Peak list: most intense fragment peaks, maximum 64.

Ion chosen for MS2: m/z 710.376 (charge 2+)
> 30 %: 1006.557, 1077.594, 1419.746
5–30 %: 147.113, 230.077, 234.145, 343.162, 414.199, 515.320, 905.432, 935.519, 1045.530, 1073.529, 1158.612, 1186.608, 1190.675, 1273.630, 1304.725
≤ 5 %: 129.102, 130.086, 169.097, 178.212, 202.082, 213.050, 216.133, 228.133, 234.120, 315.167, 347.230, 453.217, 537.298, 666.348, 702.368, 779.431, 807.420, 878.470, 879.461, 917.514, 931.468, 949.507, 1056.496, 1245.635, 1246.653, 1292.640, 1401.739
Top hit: DNLAAGVLEPAISK plus a sodium ion in place of a proton (+21.982 Da), site not determined (0.90)
Neutral mass: 1418.737 Da
Assigned peaks: y1-H2O (129.102) | y1-NH3 (130.086) | y1 (147.113) | PA internal (169.097) | a2 (202.082) | b2-NH3 (213.050) | y2-H2O (216.133) | NL internal (228.133) | b2 (230.077) | y2 (234.145) | a3 (315.167) | b3 (343.162) | y3 (347.230) | b4 (414.199) | y5 (515.320) | y6 (666.348) | y7 (779.431) | b9 (905.432) | y9-H2O (917.514) | y9 (935.519) | y10 (1006.557) | a11 (1045.530) | b11-NH3 (1056.496) | b11 (1073.529) | y11 (1077.594) | a12 (1158.612) | b12 (1186.608) | y12 (1190.675) | y13 (1304.725) | p (1419.746)

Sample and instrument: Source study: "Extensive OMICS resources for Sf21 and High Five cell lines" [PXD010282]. Organisms in this study: Spodoptera frugiperda and Trichoplusia ni. Recorded for this sample: strain: High Five; material: cells; extract: tryptic peptides, high pH reversed-phase prefractionated; method: MaxQuant Andromeda peak list, HCD FTMS. Peptides were generated by digestion with trypsin. Fragment m/z values are singly charged equivalents where a charge could be assigned, and as recorded otherwise.